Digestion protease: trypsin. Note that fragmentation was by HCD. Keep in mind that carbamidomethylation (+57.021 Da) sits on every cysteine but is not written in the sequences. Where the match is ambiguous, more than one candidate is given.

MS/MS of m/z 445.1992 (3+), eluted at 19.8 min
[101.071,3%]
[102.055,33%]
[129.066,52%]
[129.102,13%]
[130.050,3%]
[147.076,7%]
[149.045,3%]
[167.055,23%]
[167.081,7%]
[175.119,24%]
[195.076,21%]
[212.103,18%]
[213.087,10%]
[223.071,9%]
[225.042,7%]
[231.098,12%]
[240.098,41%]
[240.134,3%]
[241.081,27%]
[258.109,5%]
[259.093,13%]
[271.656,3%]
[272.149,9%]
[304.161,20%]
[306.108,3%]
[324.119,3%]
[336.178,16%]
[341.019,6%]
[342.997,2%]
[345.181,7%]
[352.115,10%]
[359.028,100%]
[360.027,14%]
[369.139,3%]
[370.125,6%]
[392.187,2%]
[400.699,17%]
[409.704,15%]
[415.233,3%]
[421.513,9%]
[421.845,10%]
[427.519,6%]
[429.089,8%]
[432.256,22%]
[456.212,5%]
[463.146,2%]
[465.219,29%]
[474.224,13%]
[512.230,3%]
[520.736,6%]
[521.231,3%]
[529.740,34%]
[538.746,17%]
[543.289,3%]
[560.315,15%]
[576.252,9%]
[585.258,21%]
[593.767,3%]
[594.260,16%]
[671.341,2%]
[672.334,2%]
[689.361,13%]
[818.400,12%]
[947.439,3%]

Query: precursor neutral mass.
1332.576 Da, where the mass equals 3 times (m/z − 1.00728).

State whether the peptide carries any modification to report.
No, none to report.

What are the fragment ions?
{"y1 +R": 175.119, "y2 +E": 304.161, "y3 +K": 432.256, "y4 +Q": 560.315, "y5 +E": 689.361, "y5²⁺": 345.181, "y6 +E": 818.400, "y6²⁺": 409.704, "y7 +E": 947.439, "y7²⁺": 474.224, "y8²⁺ +E": 538.746, "b2 +EQ": 258.109, "y3-NH3": 415.233, "y4-NH3": 543.289, "y4-H2O²⁺": 271.656, "y4-NH3²⁺": 272.149, "y5-H2O": 671.341, "y5-NH3": 672.334, "y5-H2O²⁺": 336.178, "y6-H2O²⁺": 400.699, "y7-H2O²⁺": 465.219, "y8-H2O²⁺": 529.740, "y9-H2O²⁺": 593.767, "y9-NH3²⁺": 594.260, "b2-H2O": 240.098, "b2-NH3": 241.081, "b3-H2O": 369.139, "b3-NH3": 370.125, "a1": 102.055, "int. EE-CO": 231.098, "int. EE": 259.093, "imm Q": 101.071}

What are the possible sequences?
1. EQEEEEQKER | 99%